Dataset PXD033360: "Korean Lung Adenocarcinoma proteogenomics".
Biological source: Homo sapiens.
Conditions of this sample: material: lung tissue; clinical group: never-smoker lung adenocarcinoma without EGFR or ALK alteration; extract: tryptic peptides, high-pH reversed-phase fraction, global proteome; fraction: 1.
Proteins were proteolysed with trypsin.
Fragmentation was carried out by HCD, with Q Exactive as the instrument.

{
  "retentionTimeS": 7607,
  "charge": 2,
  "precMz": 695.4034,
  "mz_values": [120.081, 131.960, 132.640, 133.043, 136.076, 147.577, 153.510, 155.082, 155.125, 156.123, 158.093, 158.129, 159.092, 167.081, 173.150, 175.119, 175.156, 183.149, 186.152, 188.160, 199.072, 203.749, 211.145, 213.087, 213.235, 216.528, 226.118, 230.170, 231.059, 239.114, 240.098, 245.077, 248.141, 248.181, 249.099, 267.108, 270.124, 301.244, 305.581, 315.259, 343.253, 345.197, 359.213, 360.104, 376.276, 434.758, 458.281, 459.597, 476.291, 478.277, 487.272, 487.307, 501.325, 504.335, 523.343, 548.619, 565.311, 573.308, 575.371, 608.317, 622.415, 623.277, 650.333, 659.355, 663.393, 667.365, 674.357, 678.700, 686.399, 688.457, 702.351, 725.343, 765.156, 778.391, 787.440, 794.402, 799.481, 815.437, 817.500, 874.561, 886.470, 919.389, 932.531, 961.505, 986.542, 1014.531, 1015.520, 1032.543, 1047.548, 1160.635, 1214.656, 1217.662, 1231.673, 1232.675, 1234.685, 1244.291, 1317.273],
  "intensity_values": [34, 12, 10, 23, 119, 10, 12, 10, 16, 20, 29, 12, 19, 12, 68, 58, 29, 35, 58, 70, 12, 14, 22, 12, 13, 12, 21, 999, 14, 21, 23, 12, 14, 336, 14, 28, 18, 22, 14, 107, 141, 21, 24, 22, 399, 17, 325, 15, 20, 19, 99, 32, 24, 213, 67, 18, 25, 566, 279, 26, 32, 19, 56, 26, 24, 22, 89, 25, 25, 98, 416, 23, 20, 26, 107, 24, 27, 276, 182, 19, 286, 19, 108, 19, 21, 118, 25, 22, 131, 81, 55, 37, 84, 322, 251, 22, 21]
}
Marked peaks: 376.276 is y1; 504.335 is y2; 575.371 is y3; 688.457 is y4; 817.500 is y5; 932.531 is y6; 1047.548 is y7; 343.253 is b1; 458.281 is b2; 573.308 is b3; 702.351 is b4; 815.437 is b5; 886.470 is b6; 1014.531 is b7; 487.307 is y2-17; 799.481 is y5-18; 315.259 is a1; 674.357 is a4; 787.440 is a5; 986.542 is a7; 686.399 is prec-18^2; 245.077 is int DE; 360.104 is int DDE; 230.170 is cleaved tag
Hits:
#1 [+229.1629]-LDDEIAQK[+229.1629] 0.99
Mods: a TMT 6/10/11-plex tag on the N-terminus and a TMT 6/10/11-plex tag on K8 | Calculated monoisotopic mass: 1388.7917 Da | Precursor mass error: +0.4 ppm | Cleavages seen: 7 of 7 | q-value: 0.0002 | Taxon: Homo sapiens | Observed mass: 1388.792 Da | Residues the ladder does not order: none